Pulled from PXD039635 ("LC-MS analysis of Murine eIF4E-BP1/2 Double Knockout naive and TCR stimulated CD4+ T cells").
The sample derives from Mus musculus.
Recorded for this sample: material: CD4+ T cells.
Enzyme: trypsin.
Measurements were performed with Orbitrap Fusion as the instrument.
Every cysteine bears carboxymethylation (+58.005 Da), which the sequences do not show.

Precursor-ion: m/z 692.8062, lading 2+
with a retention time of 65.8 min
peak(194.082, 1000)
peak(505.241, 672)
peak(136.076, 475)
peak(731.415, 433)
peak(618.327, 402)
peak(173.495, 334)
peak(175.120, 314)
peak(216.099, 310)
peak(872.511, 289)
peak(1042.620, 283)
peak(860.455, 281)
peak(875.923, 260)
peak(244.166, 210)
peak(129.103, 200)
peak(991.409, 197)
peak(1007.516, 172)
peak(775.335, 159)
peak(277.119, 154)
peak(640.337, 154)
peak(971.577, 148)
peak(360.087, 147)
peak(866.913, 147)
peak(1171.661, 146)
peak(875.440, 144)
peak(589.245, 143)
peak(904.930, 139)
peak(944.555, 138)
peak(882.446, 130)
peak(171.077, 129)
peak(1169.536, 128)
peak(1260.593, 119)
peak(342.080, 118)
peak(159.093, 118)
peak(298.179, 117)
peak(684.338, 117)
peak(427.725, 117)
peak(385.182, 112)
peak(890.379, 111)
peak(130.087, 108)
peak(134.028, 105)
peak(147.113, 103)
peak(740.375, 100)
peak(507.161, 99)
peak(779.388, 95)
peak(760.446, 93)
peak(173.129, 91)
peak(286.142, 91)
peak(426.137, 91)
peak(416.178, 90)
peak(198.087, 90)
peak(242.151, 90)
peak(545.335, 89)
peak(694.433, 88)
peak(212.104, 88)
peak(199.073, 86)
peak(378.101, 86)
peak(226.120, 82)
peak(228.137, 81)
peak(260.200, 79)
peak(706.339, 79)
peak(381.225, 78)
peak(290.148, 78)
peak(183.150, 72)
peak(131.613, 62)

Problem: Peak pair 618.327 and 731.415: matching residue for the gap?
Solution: Observed 113.088, residue mass 113.084, matched to leucine or isoleucine (L/I).

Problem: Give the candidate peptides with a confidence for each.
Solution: ESCFELISQDR
Confidence: high, 99%
Competing matches: n/a

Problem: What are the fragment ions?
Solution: 175.120: y1; 290.148: y2; 505.241: y4; 618.327: y5; 731.415: y6; 860.455: y7; 1007.516: y8; 378.101: b3; 199.073: b2-H2O; 360.087: b3-H2O; 507.161: b4-H2O